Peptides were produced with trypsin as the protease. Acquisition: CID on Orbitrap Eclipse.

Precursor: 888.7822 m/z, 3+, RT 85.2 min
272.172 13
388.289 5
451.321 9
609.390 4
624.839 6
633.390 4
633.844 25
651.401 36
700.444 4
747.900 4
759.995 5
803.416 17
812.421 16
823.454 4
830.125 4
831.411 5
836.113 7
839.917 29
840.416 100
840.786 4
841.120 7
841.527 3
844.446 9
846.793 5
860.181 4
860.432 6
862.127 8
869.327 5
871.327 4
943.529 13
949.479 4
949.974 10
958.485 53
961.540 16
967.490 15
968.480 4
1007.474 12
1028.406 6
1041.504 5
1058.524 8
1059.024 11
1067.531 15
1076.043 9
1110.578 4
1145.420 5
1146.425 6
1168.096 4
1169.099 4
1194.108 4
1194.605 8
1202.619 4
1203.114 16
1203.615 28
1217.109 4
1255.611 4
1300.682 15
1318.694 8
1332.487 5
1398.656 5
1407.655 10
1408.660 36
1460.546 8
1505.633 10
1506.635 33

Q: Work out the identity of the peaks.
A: 451.321 [y1 +K[TMTpro]] | 651.401 [y3 +AE] | 1110.578 [y7] | 633.844 [y8++ +R] | 747.900 [y10++ +ID] | 812.421 [y11++ +E] | 1041.504 [b6] | 1398.656 [b9 +EID] | 1007.474 [b14++] | 633.390 [y3-H2O] | 624.839 [y8-H2O++] | 803.416 [y11-H2O++] | 968.480 [y14-H3PO4++] | 700.444 [b4-H3PO4] | 943.529 [b6-H3PO4] | 1300.682 [b9-H3PO4] | 958.485 [b14-H3PO4++] | 1058.524 [b16-H3PO4++] | 1059.024 [b16-H3PO4++ 13C]

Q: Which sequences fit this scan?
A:
1) [TMTpro]-GRLS[Phospho]QDEIDRMVNDAEK[TMTpro] 0.99

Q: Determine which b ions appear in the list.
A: b6, b9 and b14.